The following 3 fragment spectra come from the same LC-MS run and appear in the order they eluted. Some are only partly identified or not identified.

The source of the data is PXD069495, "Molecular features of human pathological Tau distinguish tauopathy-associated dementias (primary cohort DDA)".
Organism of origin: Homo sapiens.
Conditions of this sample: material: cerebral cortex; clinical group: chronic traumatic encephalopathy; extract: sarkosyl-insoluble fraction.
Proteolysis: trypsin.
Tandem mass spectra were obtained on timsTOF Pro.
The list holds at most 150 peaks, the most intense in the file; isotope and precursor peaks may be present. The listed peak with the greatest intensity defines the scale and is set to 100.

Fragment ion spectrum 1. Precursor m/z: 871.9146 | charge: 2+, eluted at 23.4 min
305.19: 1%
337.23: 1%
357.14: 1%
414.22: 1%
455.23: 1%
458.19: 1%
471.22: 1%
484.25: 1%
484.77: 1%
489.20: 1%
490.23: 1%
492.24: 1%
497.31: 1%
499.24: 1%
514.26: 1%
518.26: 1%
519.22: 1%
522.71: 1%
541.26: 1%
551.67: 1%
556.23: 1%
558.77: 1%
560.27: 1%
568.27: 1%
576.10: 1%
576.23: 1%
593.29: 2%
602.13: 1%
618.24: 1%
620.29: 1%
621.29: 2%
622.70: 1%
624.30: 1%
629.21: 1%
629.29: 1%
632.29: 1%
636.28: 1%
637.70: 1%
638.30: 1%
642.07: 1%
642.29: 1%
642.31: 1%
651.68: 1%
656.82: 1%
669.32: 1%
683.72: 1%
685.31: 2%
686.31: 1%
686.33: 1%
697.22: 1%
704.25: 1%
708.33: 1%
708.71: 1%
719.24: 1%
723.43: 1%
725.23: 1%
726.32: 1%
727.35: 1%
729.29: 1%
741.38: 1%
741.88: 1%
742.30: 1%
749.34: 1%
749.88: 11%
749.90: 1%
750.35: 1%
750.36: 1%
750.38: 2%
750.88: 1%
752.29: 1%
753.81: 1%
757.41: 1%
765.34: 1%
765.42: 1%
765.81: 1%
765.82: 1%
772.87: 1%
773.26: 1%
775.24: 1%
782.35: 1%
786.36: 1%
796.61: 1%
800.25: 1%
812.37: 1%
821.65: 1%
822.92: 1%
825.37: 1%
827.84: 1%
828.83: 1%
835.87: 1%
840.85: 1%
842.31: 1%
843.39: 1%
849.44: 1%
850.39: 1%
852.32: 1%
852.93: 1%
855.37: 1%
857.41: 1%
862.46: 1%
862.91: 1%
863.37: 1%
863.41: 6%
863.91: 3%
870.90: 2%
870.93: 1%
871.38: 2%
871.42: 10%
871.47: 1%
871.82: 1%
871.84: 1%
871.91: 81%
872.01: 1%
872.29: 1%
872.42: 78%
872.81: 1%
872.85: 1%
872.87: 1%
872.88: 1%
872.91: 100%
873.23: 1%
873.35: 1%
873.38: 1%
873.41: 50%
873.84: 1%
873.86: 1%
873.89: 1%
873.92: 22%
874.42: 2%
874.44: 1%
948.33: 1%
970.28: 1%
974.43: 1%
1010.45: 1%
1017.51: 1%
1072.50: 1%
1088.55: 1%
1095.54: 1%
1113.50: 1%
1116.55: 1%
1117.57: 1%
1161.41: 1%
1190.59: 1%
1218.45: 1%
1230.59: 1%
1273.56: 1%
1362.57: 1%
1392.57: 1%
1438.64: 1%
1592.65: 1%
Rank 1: EDLRPSAPQQ(+0.98)EGEASK - 0.45 or EDLRPSAPQ(+0.98)QEGEASK - 0.15 or other - 0.40
The site of the modification is ambiguous.
Peak labels (top candidate):
b4	514.26
y6	620.29
y7	749.34
y14++	749.88
precursor-H2O++	862.91
precursor++	871.91
precursor++ isotope	872.42
y9	974.43
b13	1438.64

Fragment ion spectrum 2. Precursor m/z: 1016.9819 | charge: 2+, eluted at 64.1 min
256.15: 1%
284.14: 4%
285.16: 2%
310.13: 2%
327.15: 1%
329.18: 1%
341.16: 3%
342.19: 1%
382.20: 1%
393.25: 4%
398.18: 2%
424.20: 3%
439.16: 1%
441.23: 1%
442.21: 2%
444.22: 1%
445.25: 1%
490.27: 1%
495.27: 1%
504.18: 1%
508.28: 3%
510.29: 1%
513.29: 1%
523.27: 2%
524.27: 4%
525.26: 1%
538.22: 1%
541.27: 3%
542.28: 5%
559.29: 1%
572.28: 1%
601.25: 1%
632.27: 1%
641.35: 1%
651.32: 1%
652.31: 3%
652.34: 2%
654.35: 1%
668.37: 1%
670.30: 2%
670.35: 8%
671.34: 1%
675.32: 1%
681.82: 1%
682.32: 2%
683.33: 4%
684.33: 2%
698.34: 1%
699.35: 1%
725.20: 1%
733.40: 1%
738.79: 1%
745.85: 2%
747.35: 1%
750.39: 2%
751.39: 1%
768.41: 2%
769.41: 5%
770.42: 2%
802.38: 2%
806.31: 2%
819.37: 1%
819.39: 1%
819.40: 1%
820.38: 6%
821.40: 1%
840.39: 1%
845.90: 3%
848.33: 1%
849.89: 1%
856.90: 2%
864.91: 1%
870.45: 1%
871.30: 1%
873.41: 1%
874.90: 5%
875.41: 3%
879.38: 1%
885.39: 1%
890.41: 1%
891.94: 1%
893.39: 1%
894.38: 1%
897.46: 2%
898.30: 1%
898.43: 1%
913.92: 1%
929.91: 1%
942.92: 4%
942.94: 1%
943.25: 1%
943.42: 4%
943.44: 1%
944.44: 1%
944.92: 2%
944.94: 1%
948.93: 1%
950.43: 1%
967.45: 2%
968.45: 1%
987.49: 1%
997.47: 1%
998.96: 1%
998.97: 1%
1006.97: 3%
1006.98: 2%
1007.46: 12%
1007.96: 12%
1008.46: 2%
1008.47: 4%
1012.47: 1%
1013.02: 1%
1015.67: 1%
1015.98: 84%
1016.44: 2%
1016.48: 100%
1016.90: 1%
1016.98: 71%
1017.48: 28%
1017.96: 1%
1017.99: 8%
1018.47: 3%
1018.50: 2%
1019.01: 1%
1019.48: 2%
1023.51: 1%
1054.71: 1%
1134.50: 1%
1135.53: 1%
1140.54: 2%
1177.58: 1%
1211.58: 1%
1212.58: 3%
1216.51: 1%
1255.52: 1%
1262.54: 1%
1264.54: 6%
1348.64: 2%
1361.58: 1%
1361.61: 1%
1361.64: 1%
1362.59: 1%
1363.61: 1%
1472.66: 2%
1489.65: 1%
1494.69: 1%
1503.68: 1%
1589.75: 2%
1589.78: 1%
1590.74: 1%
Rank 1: no reliable match

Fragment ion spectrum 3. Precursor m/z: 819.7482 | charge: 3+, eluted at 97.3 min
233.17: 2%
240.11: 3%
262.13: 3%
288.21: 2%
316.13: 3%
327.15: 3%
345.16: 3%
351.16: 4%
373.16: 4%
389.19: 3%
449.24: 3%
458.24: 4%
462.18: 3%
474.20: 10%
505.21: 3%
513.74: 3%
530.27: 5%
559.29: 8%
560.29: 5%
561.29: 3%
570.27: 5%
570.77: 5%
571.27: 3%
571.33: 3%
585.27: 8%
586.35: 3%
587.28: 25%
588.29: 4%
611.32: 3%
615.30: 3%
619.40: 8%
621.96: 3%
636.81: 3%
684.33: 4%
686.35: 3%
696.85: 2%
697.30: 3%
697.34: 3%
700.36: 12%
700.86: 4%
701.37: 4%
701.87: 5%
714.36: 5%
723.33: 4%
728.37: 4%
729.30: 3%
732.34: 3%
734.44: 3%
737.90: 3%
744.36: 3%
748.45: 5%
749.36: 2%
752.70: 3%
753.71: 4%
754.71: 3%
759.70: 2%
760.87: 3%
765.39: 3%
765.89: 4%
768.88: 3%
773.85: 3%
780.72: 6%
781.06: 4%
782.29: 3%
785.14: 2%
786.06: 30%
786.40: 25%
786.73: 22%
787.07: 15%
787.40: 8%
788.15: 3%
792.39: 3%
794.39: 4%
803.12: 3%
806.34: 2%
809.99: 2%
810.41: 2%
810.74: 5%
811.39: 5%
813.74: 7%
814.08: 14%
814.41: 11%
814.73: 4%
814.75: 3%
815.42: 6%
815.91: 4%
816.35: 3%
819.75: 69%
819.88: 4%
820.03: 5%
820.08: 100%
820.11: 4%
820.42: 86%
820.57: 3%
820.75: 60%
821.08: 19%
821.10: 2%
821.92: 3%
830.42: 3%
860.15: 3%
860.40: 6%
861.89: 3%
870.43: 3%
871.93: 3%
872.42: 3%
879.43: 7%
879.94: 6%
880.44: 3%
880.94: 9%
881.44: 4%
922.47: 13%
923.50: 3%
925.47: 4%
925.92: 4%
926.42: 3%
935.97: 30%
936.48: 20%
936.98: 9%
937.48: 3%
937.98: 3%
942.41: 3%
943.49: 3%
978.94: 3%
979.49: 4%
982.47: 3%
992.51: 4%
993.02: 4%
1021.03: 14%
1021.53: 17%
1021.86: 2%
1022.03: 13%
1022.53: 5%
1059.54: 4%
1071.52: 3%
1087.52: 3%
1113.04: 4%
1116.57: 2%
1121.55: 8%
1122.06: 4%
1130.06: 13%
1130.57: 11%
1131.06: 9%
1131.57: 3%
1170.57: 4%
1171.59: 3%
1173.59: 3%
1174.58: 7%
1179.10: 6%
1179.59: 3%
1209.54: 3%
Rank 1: TPW(+31.99)GIIEVENLNHC(+71.04)EFALLR - 0.90
Precursor mass error: +2.8 ppm
Matched intensity: 68%
Peak labels:
y2	288.21
a3	389.19
b4	474.20
y8++	530.27
a5	559.29
a5 isotope	560.29
a5 2nd isotope	561.29
b5	587.28
b5 isotope	588.29
y5	619.40
b6	700.36
b6 isotope	701.37
internal PW(+31.99)GIIE	728.37
y6	748.45
y18+++	753.71
y12++	765.39
y12++ isotope	765.89
y19+++	786.06
y19+++ isotope	786.40
y19+++ 2nd isotope	786.73
y19+++ 3rd isotope	787.07
b7-H2O	811.39
precursor-H2O+++	813.74
precursor-NH3+++	814.08
precursor-NH3+++ isotope	814.41
precursor+++	819.75
precursor+++ isotope	820.08
precursor+++ 2nd isotope	820.42
precursor+++ 3rd isotope	820.75
y14-H2O++	870.43
y14++	879.43
y14++ isotope	879.94
y14++ 2nd isotope	880.44
y7	922.47
y15++	935.97
y15++ isotope	936.48
y15++ 2nd isotope	936.98
y15++ 3rd isotope	937.48
y16++	992.51
y16++ isotope	993.02
y17++	1021.03
y17++ isotope	1021.53
y17++ 2nd isotope	1022.03
y17++ 3rd isotope	1022.53
y8	1059.54
y18-NH3++	1121.55
y18-NH3++ isotope	1122.06
y18++	1130.06
y18++ isotope	1130.57
y18++ 2nd isotope	1131.06
y18++ 3rd isotope	1131.57
y9	1173.59